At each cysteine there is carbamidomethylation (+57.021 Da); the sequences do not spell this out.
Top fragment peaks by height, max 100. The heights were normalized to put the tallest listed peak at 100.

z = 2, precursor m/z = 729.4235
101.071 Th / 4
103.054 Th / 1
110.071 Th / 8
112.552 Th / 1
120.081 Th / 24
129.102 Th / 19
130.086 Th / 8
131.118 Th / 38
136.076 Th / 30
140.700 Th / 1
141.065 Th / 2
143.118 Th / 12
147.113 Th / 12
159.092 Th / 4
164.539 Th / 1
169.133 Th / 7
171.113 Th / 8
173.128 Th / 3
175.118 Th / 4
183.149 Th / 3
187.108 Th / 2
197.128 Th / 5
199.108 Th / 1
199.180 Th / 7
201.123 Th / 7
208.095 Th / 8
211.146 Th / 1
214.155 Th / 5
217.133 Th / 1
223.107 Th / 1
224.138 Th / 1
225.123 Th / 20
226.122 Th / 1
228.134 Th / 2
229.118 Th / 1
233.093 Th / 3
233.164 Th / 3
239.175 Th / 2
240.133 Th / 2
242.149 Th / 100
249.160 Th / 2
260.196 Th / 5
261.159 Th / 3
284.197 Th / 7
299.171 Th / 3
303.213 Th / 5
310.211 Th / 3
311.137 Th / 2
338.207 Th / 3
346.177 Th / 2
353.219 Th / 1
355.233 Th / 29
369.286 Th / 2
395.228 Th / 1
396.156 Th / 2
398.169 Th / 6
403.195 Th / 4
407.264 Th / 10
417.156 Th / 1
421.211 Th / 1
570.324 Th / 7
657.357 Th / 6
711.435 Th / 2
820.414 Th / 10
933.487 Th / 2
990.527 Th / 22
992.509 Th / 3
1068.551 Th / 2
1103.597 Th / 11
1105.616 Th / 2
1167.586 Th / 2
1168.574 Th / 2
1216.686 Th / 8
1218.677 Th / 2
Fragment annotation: imm Q at 101.071, imm F at 120.081, y1-H2O+ at 129.102, y1-NH3+ at 130.086, imm Y at 136.076, int. LG-CO at 143.118, y1+ at 147.113, int. LG at 171.113, a2+ at 214.155, b2-H2O+ at 224.138, b2-NH3+ at 225.123, int. FL-CO at 233.164, b2+ at 242.149, y2+ at 260.196, int. FL at 261.159, int. LLG at 284.197, int. YF at 311.137, b3-NH3+ at 338.207, b3+ at 355.233, int. SYF at 398.169, y3+ at 407.264, y4+ at 570.324, y5+ at 657.357, y6+ at 820.414, y8+ at 990.527, y9+ at 1103.597, y10+ at 1216.686
Rank 1: LQLLGLYSYFLK
Est. probability: 99%
PTMs: none; Molecular formula: C73H112N14O17; Theoretical neutral mass: 1456.8330 Da; Bond coverage: 9 of 11; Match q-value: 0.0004; Observed mass: 1456.832 Da; Stretches of unproven order: L1-Q2, G5-L6

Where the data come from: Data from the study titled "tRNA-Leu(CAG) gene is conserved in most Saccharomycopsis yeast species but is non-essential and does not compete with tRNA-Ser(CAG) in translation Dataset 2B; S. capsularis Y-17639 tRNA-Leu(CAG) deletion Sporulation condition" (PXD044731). This sample is of Saccharomycopsis capsularis origin. Sample conditions: strain: NRRL Y-17639; genotype: tRNA-Leu(CAG) deletion; material: cells; treatment: sporulation condition; medium: YM agar; time: 24 days at 25 °C. For digestion, trypsin was used. Mass spectrometer: Q Exactive. Peaks come from MaxQuant's processed lists, in which most multiply charged fragments are given as 1+.